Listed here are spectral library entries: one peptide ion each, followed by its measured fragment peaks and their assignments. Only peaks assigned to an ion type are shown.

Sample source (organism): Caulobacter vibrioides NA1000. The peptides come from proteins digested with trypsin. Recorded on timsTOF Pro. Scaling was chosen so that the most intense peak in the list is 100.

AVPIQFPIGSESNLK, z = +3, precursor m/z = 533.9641
211.1429 6 internal PI
339.2025 39 internal PIQ
374.2362 6 y3+
461.2674 5 y4+
463.7509 3 y9-H2O++
472.7606 5 y9++
486.2715 66 internal PIQF
509.3057 10 b5+
546.2930 4 y10++
583.3265 43 internal PIQFP
590.3139 9 y5+
601.8175 5 y11-NH3++
639.3542 3 b6-NH3+
656.3737 18 b6+
677.3475 21 y6+
696.4067 8 internal PIQFPI
716.3495 14 y7-H2O+
734.3680 100 y7+
736.3923 3 b7-NH3+
753.4232 14 b7+
847.4533 20 y8+
927.4900 4 y9-NH3+
944.5046 42 y9+
1091.5695 7 y10+
1429.7670 29 y13+
Confidence in the match: firm

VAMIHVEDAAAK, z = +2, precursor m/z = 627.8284
302.1539 2 b3+
360.2253 6 y4+
420.7073 5 y8++
468.2563 2 y9-H2O++
479.2646 3 internal IHVE
481.2599 2 internal MIHV
542.7797 8 y10++
543.2800 9 y10++ 13C
552.2936 7 b5+
578.2964 3 y11++
604.2892 6 y6+
703.3591 7 y7+
840.4221 41 y8+
953.5040 3 y9+
966.4903 5 b9+
1084.5298 2 y10+
1254.6517 100 prec+
Confidence in the match: firm

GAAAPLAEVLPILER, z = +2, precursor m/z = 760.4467
200.1014 7 b3+
271.1367 6 b4+
368.1914 7 b5+
481.2819 6 b6+
510.2932 5 internal PLAEV
576.8460 6 y10++
610.3600 4 y5-NH3+
627.3779 43 y5+
651.8963 5 y12-H2O++
660.8969 8 y12++
663.3483 4 b8-H2O+
740.4614 9 y6+
780.4244 11 b9+
839.5294 16 y7+
893.5010 7 b10+
968.5751 17 y8+
1039.6110 10 y9+
1152.6941 5 y10+
1249.7563 100 y11+
Confidence in the match: firm